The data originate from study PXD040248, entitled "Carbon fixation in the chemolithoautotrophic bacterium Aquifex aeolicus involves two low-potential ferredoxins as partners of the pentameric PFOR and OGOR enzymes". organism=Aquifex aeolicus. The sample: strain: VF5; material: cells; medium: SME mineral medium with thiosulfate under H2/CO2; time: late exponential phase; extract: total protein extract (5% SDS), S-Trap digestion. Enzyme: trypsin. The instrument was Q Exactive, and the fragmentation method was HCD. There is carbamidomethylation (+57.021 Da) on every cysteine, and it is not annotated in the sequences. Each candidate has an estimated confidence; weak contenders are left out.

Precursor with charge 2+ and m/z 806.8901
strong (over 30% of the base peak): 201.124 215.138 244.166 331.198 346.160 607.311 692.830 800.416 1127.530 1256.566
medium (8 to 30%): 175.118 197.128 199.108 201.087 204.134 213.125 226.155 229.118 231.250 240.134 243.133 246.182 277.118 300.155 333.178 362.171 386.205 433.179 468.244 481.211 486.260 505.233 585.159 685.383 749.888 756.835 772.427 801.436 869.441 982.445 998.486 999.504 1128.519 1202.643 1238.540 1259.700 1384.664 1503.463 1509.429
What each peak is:
- y10, 1256.566
- y2, 244.166
- y9, 1127.530
- y11(2+), 692.830
- y3, 331.198
- a2, 201.124
- y5, 607.311
- y8, 998.486
- y7, 869.441
- y2-H2O, 226.155
- b4, 486.260
- y11, 1384.664
- b2, 229.118
- internal-FE, 277.118
- b4-H2O, 468.244
Match: DLKEEEYVFESPK (confident, 99%)
Modifications: none; Formula: C73H109N15O26; Bond coverage: 8 of 12; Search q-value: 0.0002; Protein: Transcriptional regulator (NtrC family) (ntrC1, O67198); Position in protein: 133-145; Precursor neutral mass: 1611.766 Da; Residues whose order the peaks leave open: D1-L2, Y7-V8, F9-E10, P12-K13